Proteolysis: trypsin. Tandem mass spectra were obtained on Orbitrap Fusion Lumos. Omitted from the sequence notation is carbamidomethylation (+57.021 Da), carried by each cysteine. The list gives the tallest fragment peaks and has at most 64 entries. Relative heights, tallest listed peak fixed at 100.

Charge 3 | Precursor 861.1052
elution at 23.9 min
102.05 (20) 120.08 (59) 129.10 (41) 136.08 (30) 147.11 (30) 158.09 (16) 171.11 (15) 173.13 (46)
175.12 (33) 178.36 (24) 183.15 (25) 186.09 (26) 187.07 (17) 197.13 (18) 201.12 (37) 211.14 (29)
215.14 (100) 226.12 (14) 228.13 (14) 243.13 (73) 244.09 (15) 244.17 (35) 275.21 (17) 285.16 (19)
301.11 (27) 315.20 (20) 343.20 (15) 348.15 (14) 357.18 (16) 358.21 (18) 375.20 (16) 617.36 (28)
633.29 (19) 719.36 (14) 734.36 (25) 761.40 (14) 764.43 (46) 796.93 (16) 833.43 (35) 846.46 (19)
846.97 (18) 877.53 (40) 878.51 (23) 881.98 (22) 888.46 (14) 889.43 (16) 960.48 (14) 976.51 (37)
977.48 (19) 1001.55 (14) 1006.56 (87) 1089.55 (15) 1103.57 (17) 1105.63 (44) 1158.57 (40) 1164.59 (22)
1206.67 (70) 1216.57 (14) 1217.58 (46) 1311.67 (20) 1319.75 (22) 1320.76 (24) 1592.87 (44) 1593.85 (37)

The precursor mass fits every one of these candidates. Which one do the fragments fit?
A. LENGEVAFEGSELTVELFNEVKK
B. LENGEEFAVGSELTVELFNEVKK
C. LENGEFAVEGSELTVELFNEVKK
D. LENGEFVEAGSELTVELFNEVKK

Choice B (LENGEEFAVGSELTVELFNEVKK).

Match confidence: confident, 99%
Peak identities:
147.11  y1
275.21  y2
617.36  y5
764.43  y6
877.53  y7
1006.56  y8
1105.63  y9
1206.67  y10
1319.75  y11
1592.87  y14
796.93  y14++
846.46  y15++
881.98  y16++
243.13  b2
357.18  b3
129.10  y1-H2O
215.14  a2
171.11  internal AV
173.13  internal TV-CO
187.07  internal GE
201.12  internal TV
228.13  internal AVG
244.09  internal EN
301.11  internal ENG
348.15  internal EFA
375.20  internal LFN
102.05  Imm-E
120.08  Imm-F
1320.76  y11 13C